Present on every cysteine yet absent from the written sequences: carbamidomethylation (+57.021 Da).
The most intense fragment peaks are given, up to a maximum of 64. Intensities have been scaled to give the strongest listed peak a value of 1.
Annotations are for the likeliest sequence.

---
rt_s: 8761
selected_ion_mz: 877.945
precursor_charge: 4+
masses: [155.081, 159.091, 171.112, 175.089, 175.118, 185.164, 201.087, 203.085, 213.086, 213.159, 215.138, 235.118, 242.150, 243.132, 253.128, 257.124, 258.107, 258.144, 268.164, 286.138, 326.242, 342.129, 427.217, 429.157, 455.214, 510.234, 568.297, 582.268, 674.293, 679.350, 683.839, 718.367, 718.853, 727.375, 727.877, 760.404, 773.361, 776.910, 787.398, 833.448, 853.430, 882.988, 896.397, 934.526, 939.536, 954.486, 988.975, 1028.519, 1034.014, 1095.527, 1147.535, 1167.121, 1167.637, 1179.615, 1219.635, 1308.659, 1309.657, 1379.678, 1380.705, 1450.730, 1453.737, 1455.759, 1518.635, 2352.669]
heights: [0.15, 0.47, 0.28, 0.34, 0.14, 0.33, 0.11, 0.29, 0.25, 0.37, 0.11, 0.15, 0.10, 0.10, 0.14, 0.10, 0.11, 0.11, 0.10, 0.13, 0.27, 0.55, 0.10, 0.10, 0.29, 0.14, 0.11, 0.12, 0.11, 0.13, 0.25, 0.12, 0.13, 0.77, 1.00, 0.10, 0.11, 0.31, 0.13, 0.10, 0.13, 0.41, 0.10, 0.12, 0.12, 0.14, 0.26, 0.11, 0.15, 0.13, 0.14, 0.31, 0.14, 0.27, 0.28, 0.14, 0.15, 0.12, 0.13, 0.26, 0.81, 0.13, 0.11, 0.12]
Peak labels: {"imm W": 159.09, "b2": 171.11, "internal AGQ": 257.12, "internal SGL": 258.14, "internal GEV": 286.14, "internal LLV": 326.24, "internal PDE": 342.13, "internal PDEL": 455.21, "internal PDELL": 568.30, "y14-H2O++": 718.37, "y14++": 727.38, "y14++ isotope": 727.88, "b8": 773.36, "y15++": 776.91, "y16++": 833.45, "y17++": 882.99, "y18++": 939.54, "y12": 1219.64, "y14": 1453.74, "b14": 1518.64}
Top hit: VAGQSGLCWMSPDELLVLVPHGEVGDKLAAMTK
Confidence in the match: 0.90
Also possible: n/a
Modifications: only the fixed ones; Intensity explained: 47%; Cleavages seen: 9 of 32; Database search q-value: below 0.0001; Source protein: Sarcosine oxidase, gamma subunit family (SPO2344, Q5LQY8); Protein's organism: Ruegeria pomeroyi; Neutral mass: 3507.751 Da

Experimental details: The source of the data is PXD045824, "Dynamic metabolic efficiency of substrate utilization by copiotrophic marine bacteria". The study's record names Alteromonas macleodii and Ruegeria pomeroyi DSS-3. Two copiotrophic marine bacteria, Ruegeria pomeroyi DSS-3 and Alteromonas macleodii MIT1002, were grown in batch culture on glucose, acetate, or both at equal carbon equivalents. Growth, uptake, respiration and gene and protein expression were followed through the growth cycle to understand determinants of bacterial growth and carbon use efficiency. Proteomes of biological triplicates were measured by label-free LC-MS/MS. The sample: strain: DSS-3; material: cells; medium: glucose + acetate. Cleaved with trypsin. For these measurements the instrument was Orbitrap Fusion.